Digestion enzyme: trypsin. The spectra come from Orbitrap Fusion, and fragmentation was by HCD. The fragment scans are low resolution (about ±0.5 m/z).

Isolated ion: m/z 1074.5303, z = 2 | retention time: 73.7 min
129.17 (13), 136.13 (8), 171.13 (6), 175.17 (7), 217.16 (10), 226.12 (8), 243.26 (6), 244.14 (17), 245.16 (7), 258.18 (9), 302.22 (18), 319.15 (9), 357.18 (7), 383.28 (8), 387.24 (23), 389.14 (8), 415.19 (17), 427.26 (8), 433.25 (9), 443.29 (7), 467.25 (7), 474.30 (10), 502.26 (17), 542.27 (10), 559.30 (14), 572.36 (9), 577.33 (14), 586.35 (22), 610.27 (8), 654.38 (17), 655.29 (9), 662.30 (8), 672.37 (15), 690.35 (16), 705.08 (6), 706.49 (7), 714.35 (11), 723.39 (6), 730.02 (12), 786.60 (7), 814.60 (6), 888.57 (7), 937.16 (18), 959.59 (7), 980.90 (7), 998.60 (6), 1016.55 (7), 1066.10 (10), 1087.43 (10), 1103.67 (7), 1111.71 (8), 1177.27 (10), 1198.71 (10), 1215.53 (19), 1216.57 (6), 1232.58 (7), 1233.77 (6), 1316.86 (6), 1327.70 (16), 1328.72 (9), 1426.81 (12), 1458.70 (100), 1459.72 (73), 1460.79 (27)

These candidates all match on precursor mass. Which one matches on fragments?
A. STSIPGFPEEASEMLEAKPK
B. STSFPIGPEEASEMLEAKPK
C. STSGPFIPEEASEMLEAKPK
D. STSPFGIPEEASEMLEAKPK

Candidate D. Looking at matched b and y ions, we get 11 for A, 11 for B, 12 for C and 14 for D.

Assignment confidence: 99%
Explained peaks: 129.17 y1-H2O, 171.13 b2-H2O, 226.12 y2-H2O, 244.14 y2, 258.18 b3-H2O, 443.29 y4, 502.26 b5-H2O, 559.30 b6-H2O, 572.36 y5, 577.33 b6, 662.30 a7, 672.37 b7-H2O, 690.35 b7, 730.02 y13++, 786.60 y14++, 937.16 y17++, 1103.67 y10, 1215.53 y11-NH3, 1216.57 y11-NH3 13C, 1232.58 y11, 1233.77 y11 13C, 1458.70 y13, 1459.72 y13 13C